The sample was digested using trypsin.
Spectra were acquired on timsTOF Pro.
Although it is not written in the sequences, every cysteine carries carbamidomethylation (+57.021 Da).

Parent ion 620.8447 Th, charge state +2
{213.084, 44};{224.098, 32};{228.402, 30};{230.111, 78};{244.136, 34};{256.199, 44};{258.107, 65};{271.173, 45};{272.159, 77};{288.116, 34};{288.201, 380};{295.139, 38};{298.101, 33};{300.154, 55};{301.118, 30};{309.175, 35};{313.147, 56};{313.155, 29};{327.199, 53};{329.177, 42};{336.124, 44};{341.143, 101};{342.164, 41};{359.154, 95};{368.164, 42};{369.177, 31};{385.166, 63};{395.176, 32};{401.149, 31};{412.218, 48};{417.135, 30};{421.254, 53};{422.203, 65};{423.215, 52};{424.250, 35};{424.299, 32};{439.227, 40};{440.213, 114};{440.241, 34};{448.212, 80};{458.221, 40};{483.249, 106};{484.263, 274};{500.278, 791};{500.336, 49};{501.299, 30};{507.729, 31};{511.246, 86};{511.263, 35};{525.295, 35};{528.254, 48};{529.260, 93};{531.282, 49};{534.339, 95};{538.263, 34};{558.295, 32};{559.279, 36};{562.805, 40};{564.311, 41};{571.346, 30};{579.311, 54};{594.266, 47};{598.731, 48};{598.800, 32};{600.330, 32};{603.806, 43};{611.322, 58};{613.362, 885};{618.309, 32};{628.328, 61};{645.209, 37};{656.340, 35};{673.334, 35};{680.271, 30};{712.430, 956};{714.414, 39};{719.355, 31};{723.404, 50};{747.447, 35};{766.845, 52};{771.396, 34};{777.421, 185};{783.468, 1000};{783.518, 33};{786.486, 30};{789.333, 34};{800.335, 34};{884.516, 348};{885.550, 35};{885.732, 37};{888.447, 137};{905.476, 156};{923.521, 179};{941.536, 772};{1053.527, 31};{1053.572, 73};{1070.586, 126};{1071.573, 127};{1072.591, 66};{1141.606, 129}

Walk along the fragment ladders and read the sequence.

With m/z 620.8447 and charge 2+, the precursor has a neutral mass of 1239.675 Da.

y series, read from the C-terminus, starting from water plus a proton (19.018):
y2 288.201: +269.183 = possibly L/I + R (order not shown)
y4 500.278: +212.077 = possibly D + P (order not shown)
y5 613.362: +113.084 = L/I
y6 712.430: +99.068 = V
y7 783.468: +71.038 = A
y8 884.516: +101.048 = T
y9 941.536: +57.020 = G
y10 1070.586: +129.050 = E
y11 1141.606: +71.020 = A
From the last y ion to the intact peptide (MH+): 99.08 = V

Start at 1.007 (a proton) and follow the b series from the N-terminus:
b(n) 300.154: +299.147 = possibly L/I + W (order not shown)
b(n) 458.221: +158.067 = possibly A + S, or G + T (order not shown)
b(n) 529.260: +71.039 = A
b(n) 628.328: +99.068 = V

These steps get as far as VAEGTAVL<gap 212.077><gap 269.183>, leaving the gaps open. L = Leu or Ile.

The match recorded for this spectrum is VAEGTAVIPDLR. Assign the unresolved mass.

PD accounts for the 212.077 gap (calc. 212.080).
LR accounts for the 269.183 gap (calc. 269.185).
Total: 1239.682 Da calculated, 1239.675 Da from the precursor.

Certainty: almost certain
Labelled peaks: y2 at 288.20 | y4 at 500.28 | y5 at 613.36 | y6 at 712.43 | y7 at 783.47 | y8 at 884.52 | y9 at 941.54 | y10 at 1070.59 | y11 at 1141.61 | b3 at 300.15 | b5 at 458.22 | b6 at 529.26 | b7 at 628.33 | y2-NH3 at 271.17 | y4-NH3 at 483.25 | y9-H2O at 923.52 | y11-NH3²⁺ at 562.81 | b5-H2O at 440.21 | b6-H2O at 511.25 | b8-H2O at 723.40 | a3 at 272.16 | a7 at 600.33 | PD internal at 213.08 | GTA internal at 230.11 | AEG internal at 258.11 | EGT internal at 288.12 | AEGT internal at 359.15
Likely also present: DGYQNELVFR/2 at m/z 620.80, with y3 at 421.25 | y4 at 534.34 | y6 at 777.42 | y7 at 905.48